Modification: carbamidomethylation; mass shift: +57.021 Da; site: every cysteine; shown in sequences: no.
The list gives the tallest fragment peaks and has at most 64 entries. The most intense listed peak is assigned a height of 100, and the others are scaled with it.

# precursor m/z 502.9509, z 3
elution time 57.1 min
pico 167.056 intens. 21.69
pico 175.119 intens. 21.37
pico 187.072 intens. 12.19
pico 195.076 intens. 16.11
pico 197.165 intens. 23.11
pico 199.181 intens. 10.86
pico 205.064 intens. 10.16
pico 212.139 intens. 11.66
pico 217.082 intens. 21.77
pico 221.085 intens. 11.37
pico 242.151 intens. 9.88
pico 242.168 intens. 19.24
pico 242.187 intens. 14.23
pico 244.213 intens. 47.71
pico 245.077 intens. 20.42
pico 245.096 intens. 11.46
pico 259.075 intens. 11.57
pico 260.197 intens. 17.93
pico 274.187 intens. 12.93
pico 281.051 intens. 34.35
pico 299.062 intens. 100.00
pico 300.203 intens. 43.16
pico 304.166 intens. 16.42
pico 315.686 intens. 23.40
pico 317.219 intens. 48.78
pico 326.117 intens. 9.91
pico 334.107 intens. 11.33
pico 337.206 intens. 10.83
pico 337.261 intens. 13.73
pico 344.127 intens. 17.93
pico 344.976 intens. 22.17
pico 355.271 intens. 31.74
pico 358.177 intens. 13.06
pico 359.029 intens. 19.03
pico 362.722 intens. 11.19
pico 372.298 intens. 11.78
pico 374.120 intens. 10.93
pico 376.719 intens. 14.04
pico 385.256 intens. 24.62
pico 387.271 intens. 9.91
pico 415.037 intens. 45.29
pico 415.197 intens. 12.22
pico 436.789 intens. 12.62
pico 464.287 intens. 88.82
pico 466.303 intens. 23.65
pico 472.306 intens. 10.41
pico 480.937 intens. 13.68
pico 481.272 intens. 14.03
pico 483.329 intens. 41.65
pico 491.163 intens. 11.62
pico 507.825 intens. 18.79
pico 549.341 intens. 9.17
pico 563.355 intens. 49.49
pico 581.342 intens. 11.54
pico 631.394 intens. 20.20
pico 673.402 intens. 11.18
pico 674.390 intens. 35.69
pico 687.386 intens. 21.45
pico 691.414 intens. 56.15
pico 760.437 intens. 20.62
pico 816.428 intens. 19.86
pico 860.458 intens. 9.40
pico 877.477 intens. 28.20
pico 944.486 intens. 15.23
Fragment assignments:
ion	m/z
y2 +IK	260.20
y3 +G	317.22
y4 +F	464.29
y5 +V	563.36
y6 +Q	691.41
y8 +GE	877.48
b2 +KL	242.19
b3 +I	355.27
b4 +Q	483.33
b4++	242.17
b5++ +M(ox)	315.69
b6 +G	687.39
b7 +E	816.43
b8 +Q	944.49
y6-NH3	674.39
y8-NH3	860.46
b3-H2O	337.26
b4-NH3	466.30
internal-VFG	304.17
internal-M(ox)GE	334.11
Suggested sequence: KLIQM(ox)GEQVFGIK
Confidence: 99%
Other contenders: none
Mods: oxidation on M5
Chemical formula: C68H115N17O19S
Theoretical neutral mass: 1505.8276 Da
Explained intensity: 41%
Bond coverage: 10 of 12
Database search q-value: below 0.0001
Taxon: Entamoeba histolytica
Neutral mass: 1505.831 Da
Order not shown by the fragments: K1-L2, I12-K13

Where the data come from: The sample was taken from Entamoeba histolytica HM-1:IMSS. Experimental condition: strain: HM-1:IMSS; material: trophozoites; genotype: HA-EhRacM overexpression; treatment: DSP crosslinking; medium: BIS medium; extract: anti-HA co-immunoprecipitation eluate. Cleavage enzyme: trypsin. Analysis was carried out on Orbitrap Fusion Lumos.